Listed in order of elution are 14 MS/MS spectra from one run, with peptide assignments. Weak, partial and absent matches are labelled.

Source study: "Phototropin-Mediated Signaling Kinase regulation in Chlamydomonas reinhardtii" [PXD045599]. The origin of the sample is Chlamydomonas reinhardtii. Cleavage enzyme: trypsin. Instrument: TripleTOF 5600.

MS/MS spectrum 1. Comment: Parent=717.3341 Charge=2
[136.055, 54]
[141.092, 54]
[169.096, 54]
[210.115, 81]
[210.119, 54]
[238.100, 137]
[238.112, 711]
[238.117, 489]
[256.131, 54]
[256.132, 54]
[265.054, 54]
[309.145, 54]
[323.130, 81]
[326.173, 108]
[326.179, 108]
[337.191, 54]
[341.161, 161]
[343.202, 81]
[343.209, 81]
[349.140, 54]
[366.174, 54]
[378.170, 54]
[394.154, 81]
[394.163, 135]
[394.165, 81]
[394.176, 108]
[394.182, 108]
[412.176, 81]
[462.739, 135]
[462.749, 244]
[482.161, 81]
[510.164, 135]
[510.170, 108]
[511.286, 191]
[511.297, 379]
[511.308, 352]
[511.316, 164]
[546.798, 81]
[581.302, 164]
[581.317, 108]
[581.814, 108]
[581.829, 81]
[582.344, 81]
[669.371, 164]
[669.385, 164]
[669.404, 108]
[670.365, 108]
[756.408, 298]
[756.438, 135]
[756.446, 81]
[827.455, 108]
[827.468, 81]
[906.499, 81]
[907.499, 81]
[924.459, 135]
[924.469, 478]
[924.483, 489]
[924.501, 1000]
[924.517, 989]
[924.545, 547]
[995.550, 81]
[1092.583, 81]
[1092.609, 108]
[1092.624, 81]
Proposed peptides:
  SSS[+79.9663]PAPASSAPAPAR: 85%
  S[+79.9663]SSPAPASSAPAPAR: 10%
  SS[+79.9663]SPAPASSAPAPAR: 5%
These differ only in where the modification sits.
Elemental formula: C56H93N18O24P | Cleavages seen: 7 of 14 | Observed mass: 1432.654 Da | Residues the ladder does not order: S1-S3, P4-A5, P6-A7, P11-A12, P13-R15
Matched peaks (top candidate): internal PAS = 256.131, y3-NH3 = 326.179, internal PAPA = 337.191, y3 = 343.209, b5-H3PO4 = 412.176, y10 2+ = 462.749, b5 = 510.164, y5 = 511.297, y12 2+ = 546.798, y13-H3PO4 2+ = 581.302, y6 = 582.344, y7 = 669.371, y8 = 756.408, y10 = 924.483, y12 = 1092.583

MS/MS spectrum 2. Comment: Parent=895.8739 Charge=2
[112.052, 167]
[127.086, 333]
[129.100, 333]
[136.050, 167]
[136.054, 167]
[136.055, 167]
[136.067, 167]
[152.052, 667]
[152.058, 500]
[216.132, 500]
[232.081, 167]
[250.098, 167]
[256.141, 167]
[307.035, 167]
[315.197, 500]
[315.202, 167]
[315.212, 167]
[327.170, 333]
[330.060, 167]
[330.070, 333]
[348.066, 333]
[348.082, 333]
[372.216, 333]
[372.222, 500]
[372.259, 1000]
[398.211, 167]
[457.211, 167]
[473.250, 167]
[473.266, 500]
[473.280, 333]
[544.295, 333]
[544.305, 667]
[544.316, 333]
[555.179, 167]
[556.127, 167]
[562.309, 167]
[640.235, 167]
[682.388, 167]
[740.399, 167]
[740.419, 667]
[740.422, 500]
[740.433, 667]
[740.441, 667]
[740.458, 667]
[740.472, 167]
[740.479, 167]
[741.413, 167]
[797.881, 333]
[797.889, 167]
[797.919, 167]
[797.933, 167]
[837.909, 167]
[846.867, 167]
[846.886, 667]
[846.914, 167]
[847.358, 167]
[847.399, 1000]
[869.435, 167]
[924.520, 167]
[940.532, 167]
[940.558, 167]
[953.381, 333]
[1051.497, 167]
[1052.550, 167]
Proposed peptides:
  SKGS[+79.9663]DS[+79.9663]EAEPVATGPAK: 65%
  S[+79.9663]KGSDS[+79.9663]EAEPVATGPAK: 20%
These differ only in where the modification sits.
Observed mass: 1789.733 Da
Matched peaks (top candidate): y1-H2O = 129.100, b2 = 216.132, y3 = 315.202, y4 = 372.222, b5-H3PO4 = 457.211, y5 = 473.266, y6 = 544.305, b5 = 555.179, y8 = 740.433, prec-H3PO4 2+ = 846.886

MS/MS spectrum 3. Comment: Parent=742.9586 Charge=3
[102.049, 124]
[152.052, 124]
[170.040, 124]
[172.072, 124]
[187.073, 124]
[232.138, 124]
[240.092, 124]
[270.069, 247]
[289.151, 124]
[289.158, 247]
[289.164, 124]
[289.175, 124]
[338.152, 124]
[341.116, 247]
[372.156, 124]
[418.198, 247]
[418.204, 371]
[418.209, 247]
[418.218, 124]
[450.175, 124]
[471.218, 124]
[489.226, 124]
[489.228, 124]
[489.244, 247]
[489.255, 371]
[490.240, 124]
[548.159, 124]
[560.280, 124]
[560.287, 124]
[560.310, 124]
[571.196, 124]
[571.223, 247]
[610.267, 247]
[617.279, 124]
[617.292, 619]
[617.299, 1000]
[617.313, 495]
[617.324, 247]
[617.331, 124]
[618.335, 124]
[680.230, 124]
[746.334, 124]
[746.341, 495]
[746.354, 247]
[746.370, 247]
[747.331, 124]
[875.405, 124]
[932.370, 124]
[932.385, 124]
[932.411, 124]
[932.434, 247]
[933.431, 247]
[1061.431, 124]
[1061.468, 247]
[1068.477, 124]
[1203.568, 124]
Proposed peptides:
  TANGDEPS[+79.9663]GDAAEGEEGAAEGGR: 55%
  T[+79.9663]ANGDEPSGDAAEGEEGAAEGGR: 35%
These differ only in where the modification sits.
Observed mass: 2225.854 Da
Matched peaks (top candidate): y2 = 232.138, y3 = 289.164, y4 = 418.204, y5 = 489.244, y6 = 560.280, b6-NH3 = 571.196, y7 = 617.299, y8 = 746.341, y10 = 932.411, y11 = 1061.431

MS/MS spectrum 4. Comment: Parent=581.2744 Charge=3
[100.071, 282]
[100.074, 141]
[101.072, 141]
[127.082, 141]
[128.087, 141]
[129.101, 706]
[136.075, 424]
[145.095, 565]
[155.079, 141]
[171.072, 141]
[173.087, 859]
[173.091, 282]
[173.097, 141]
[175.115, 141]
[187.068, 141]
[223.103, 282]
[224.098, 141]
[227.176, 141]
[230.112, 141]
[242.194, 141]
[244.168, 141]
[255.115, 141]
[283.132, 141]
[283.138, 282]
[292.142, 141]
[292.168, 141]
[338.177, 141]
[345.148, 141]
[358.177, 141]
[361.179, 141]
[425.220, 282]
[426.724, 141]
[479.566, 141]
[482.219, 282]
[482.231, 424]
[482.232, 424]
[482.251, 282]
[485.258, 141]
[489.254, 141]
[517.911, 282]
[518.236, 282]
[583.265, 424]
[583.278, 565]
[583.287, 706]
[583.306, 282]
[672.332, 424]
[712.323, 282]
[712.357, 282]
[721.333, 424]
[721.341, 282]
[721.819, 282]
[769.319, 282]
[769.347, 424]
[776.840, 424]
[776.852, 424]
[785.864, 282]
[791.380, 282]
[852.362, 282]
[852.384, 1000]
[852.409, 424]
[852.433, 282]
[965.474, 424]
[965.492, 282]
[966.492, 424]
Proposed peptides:
  ATQSYKLT[+79.9663]GETGSYR: 99%
Elemental formula: C71H113N20O29P | Cleavages seen: 8 of 14 | Observed mass: 1740.801 Da | Residues the ladder does not order: A1-T2, S4-T8, Y14-R15
Matched peaks: immonium Y = 136.075, a2 = 145.095, b2-H2O = 155.079, b2 = 173.091, b3-H2O = 283.138, y5 2+ = 292.142, y2 = 338.177, y3 = 425.220, y4 = 482.232, y5 = 583.287, y12-H3PO4 2+ = 672.332, y6 = 712.323, y12 2+ = 721.333, y7 = 769.347, y13-NH3 2+ = 776.840, y8-H3PO4 = 852.384, y9-H3PO4 = 965.474

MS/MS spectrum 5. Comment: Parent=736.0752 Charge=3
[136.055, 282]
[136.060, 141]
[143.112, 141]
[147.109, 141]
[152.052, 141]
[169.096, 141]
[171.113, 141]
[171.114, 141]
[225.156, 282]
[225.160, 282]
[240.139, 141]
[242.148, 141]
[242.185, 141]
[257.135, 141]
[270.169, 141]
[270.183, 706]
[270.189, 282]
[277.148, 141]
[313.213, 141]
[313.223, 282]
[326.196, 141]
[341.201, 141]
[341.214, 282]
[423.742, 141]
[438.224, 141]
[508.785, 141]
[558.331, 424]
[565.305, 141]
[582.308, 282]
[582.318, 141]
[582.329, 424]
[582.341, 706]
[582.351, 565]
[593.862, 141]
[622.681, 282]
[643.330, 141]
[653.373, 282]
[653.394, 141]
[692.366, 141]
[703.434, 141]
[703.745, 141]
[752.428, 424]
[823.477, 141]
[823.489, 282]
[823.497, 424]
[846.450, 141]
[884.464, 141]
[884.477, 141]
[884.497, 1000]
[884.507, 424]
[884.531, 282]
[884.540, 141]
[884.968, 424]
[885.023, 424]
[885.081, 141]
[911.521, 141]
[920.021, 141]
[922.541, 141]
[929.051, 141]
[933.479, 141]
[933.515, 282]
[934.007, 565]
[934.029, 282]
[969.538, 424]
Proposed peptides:
  VAVAPPSRPGS[+79.9663]GKVAVAPAAPAR: 60%
  VAVAPPS[+79.9663]RPGSGKVAVAPAAPAR: 25%
These differ only in where the modification sits.
Observed mass: 2205.204 Da
Matched peaks (top candidate): b2 = 171.113, internal AVA = 242.148, a3 = 242.185, b3 = 270.183, a4 = 313.223, b4 = 341.214, y6-NH3 = 565.305, y6 = 582.341, y7 = 653.373, b14 2+ = 692.366, y8 = 752.428, y9 = 823.477, y19-H3PO4 2+ = 884.507, y18 2+ = 884.968, y20-H3PO4 2+ = 920.021, y10 = 922.541, y19 2+ = 933.479, y21-H3PO4 2+ = 969.538

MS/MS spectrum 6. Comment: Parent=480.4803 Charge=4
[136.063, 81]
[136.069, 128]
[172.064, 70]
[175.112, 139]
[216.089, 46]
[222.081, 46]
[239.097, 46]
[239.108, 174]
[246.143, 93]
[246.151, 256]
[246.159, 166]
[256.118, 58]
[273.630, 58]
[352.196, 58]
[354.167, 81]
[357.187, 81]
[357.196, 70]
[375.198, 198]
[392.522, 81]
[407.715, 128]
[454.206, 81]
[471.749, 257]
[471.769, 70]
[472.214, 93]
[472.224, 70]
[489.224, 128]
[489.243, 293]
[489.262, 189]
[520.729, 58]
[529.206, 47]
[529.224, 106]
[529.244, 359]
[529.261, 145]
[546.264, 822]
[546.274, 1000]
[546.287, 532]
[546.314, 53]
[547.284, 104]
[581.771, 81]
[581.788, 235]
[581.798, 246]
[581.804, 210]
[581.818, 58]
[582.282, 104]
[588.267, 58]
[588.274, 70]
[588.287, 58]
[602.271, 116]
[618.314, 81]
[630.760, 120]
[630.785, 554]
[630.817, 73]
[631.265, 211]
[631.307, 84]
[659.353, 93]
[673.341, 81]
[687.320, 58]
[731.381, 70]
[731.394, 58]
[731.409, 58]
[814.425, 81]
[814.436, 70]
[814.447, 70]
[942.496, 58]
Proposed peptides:
  THIEHIT[+79.9663]QYGIGNEAR: 65%
  T[+79.9663]HIEHITQYGIGNEAR: 30%
These differ only in where the modification sits.
Observed mass: 1917.892 Da
Matched peaks (top candidate): y2 = 246.159, y5 2+ = 273.630, b3 = 352.196, y3-H2O = 357.187, y3 = 375.198, b7-H3PO4 2+ = 407.715, b8-H3PO4 2+ = 471.749, y4-NH3 = 472.214, y4 = 489.243, b8 2+ = 520.729, y5-NH3 = 529.244, y5 = 546.264, b10-H3PO4 2+ = 581.788, b9 2+ = 602.271, b10 2+ = 630.785, y6 = 659.353, b11 2+ = 687.320, b6 = 731.381, b7-H3PO4 = 814.425, b8-H3PO4 = 942.496

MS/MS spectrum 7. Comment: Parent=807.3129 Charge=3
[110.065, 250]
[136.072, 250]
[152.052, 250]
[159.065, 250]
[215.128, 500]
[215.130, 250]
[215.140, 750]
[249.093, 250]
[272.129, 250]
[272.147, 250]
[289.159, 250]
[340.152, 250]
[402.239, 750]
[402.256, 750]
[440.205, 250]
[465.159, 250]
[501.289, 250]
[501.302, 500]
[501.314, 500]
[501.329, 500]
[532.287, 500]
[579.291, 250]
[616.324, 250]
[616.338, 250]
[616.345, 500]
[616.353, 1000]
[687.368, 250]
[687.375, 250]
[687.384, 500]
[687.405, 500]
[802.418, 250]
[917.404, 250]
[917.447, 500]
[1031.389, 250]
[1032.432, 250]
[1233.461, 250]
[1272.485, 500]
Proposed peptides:
  ELDM[+15.9949]EHYDDS[+79.9663]GDDDADVINR: 65%
  ELDM[+15.9949]EHY[+79.9663]DDSGDDDADVINR: 25%
These differ only in where the modification sits.
Observed mass: 2418.917 Da
Matched peaks (top candidate): a2 = 215.140, y2 = 289.159, b3-H2O = 340.152, y3 = 402.239, y4 = 501.314, y5 = 616.338, y6 = 687.375, y7 = 802.418, y8 = 917.447, b8-H2O = 1031.389

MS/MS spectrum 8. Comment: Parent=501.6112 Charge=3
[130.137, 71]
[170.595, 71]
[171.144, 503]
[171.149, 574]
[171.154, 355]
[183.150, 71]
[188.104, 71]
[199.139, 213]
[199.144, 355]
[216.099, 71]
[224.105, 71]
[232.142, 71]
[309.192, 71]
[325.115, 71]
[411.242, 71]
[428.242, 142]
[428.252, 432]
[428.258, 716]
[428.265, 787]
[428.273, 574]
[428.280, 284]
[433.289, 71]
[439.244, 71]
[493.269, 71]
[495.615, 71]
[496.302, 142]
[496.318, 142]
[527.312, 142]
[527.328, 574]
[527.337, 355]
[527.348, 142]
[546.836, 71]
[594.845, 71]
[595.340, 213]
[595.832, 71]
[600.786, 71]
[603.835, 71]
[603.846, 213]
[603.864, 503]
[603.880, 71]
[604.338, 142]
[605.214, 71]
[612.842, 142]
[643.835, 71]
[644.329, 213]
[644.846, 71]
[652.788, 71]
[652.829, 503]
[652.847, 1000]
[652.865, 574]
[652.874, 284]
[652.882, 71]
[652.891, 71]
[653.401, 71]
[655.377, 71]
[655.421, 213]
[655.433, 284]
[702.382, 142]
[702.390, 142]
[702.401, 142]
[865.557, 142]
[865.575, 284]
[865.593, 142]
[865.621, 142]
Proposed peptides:
  VVNTGS[+79.9663]PIKVPVGR: 90%
  VVNT[+79.9663]GSPIKVPVGR: 5%
These differ only in where the modification sits.
Elemental formula: C63H112N19O21P | Cleavages seen: 8 of 13 | Observed mass: 1501.812 Da | Residues the ladder does not order: T4-S6, P7-I8, P11-V12, G13-R14
Matched peaks (top candidate): a2 = 171.149, b2 = 199.144, y2 = 232.142, y4-NH3 = 411.242, y4 = 428.265, y8 2+ = 433.289, prec-H2O 3+ = 495.615, y10-H3PO4 2+ = 496.302, y5 = 527.328, y11-H3PO4 2+ = 546.836, y11 2+ = 595.832, y12-H3PO4 2+ = 603.846, y12-H2O 2+ = 643.835, y12-NH3 2+ = 644.329, y12 2+ = 652.847, y13-H3PO4 2+ = 653.401, y6 = 655.421, y13 2+ = 702.382, y8 = 865.557

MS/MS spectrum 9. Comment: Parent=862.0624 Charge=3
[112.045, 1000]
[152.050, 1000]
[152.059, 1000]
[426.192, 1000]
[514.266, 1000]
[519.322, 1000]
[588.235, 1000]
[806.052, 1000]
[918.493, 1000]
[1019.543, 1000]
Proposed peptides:
  AMEM[+15.9949]HPDKVS[+79.9663]IDDTAAQESATLK: 35%
  AM[+15.9949]EMHPDKVS[+79.9663]IDDTAAQESATLK: 20%
  something else: 45%
These differ only in where the modification sits.
Observed mass: 2583.165 Da
Matched peaks (top candidate): y5 = 519.322, y9 = 918.493, y10 = 1019.543

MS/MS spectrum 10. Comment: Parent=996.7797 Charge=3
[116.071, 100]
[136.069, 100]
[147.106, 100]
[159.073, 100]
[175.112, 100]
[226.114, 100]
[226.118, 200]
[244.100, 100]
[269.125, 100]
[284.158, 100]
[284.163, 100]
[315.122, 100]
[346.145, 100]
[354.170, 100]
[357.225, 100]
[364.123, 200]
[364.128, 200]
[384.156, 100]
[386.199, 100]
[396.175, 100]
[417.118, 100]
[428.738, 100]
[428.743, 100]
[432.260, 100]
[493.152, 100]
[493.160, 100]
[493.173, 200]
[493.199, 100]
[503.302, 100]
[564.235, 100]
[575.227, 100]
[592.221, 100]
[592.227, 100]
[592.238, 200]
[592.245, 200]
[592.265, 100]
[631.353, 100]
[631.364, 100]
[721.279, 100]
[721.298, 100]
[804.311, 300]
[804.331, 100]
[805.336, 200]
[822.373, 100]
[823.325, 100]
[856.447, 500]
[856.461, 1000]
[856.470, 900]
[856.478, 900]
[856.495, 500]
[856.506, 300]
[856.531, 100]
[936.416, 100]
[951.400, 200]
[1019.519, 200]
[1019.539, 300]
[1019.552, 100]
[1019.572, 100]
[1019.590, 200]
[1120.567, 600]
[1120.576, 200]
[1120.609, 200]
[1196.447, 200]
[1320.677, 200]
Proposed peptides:
  [+42.0106]-S[+79.9663]DHEVETFESADAGASLTYPQQAGTVR: 90%
Elemental formula: C123H187N34O51P | Cleavages seen: 7 of 26 | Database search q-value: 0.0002 | Observed mass: 2987.317 Da | Residues the ladder does not order: S1-A15, S16-L17, P20-Q21, G24-R27
Matched peaks: y3-H2O = 357.225, b3-H3PO4 = 364.123, y8 2+ = 428.738, y4 = 432.260, b4-H3PO4 = 493.173, y5 = 503.302, b5-H3PO4 = 592.238, y6 = 631.353, b6-H3PO4 = 721.279, y8 = 856.461, b18-H3PO4 2+ = 936.416, y9 = 1019.519, y10 = 1120.576, y12 = 1320.677

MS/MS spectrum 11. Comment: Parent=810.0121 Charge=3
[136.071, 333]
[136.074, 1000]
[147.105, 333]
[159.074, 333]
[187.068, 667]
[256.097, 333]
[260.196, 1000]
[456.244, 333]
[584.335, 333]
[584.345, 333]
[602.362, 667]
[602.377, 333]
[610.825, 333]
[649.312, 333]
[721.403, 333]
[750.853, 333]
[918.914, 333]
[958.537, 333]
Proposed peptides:
  DASGYDS[+79.9663]DDSDFDDLKGVADLK: 30%
  DASGYDSDDS[+79.9663]DFDDLKGVADLK: 20%
  something else: 50%
These differ only in where the modification sits.
Observed mass: 2427.014 Da
Matched peaks (top candidate): immonium Y = 136.074, a2 = 159.074, b2 = 187.068, b3-H2O = 256.097, y2 = 260.196, y6-H2O = 584.345, y6 = 602.362, y11 2+ = 610.825, y17-H3PO4 2+ = 918.914

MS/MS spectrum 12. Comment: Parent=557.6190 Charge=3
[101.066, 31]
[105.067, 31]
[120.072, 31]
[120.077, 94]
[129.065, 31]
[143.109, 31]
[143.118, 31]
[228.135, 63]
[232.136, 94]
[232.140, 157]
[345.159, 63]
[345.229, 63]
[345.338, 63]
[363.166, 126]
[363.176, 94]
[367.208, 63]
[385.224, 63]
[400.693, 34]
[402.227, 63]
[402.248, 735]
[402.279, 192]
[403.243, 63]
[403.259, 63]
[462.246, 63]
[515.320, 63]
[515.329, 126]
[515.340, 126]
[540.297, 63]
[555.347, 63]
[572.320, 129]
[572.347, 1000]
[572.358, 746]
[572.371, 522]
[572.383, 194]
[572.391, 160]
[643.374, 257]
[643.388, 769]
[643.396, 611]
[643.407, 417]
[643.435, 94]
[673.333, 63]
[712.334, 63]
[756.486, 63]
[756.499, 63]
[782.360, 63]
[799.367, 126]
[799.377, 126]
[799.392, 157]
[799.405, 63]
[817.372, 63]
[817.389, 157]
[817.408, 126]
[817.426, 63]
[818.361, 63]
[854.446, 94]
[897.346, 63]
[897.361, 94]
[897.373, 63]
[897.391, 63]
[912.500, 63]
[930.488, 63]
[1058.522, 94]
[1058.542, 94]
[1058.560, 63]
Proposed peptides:
  FSQVAS[+79.9663]AGSLAGLGLGR: 90%
  FSQVASAGS[+79.9663]LAGLGLGR: 10%
These differ only in where the modification sits.
Elemental formula: C69H116N21O25P | Cleavages seen: 8 of 16 | Observed mass: 1669.835 Da | Residues the ladder does not order: F1-Q3, V4-S9, G16-R17
Matched peaks (top candidate): internal GLG = 228.135, y2 = 232.140, b3-H2O = 345.159, y3 = 345.229, b3 = 363.166, y4-NH3 = 385.224, y4 = 402.248, y5 = 515.329, y6 = 572.347, y7 = 643.388, b7-H3PO4 = 673.333, y8 = 756.486, b9-H3PO4 = 817.389, b9-H2O = 897.346, b12-H3PO4 = 1058.522

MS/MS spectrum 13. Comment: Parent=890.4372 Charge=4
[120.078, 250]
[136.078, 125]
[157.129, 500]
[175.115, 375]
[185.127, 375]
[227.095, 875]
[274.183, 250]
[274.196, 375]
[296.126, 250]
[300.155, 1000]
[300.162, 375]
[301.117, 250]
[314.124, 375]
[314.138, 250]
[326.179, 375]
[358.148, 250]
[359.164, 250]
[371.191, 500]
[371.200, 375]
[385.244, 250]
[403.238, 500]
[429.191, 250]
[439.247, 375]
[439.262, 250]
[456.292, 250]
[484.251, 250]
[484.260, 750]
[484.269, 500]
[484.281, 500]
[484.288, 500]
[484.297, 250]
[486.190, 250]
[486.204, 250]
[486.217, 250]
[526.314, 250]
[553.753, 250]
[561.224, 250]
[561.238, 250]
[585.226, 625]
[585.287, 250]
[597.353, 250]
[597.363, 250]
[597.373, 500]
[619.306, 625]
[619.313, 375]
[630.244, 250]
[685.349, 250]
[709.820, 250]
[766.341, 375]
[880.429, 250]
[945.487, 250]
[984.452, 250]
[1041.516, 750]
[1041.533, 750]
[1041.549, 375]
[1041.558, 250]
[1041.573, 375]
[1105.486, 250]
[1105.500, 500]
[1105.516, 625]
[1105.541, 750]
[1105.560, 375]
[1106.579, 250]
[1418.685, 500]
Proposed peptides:
  ALADLLPEMQVVANDPFNSDPTDPELM[+15.9949]SEEVR: 90%
Elemental formula: C152H240N38O56S2 | Cleavages seen: 9 of 31 | Observed mass: 3557.720 Da | Residues the ladder does not order: A1-L2, A3-D4, P7-D20, P21-D23, P24-L26, S28-E30, V31-R32
Matched peaks: b2 = 185.127, y2 = 274.183, b4 = 371.191, b5 = 484.281, b6 = 597.363, y5 = 619.306, y12 2+ = 709.820, y6 = 766.341, y9-CH4SO = 1041.516, y9 = 1105.516

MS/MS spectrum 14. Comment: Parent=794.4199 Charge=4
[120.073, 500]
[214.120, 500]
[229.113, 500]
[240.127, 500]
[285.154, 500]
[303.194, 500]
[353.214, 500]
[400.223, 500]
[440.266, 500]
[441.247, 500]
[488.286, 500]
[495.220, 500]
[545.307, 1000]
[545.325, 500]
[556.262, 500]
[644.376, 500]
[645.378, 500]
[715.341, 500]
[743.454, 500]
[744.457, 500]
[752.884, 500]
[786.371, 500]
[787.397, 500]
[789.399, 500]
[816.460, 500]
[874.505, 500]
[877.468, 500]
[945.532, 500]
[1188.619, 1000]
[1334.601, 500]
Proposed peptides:
  VAINYASSAGAAEEVAAAVVAAGGEAMVVGANVGK: 60%
  something else: 40%
Observed mass: 3173.650 Da
Matched peaks: internal AAA = 214.120, y4-NH3 = 400.223, y5 = 488.286, y6 = 545.307, y7 = 644.376, y8 = 743.454, b8-NH3 = 789.399, y9 = 874.505, y10 = 945.532, y13 = 1188.619, b14 = 1334.601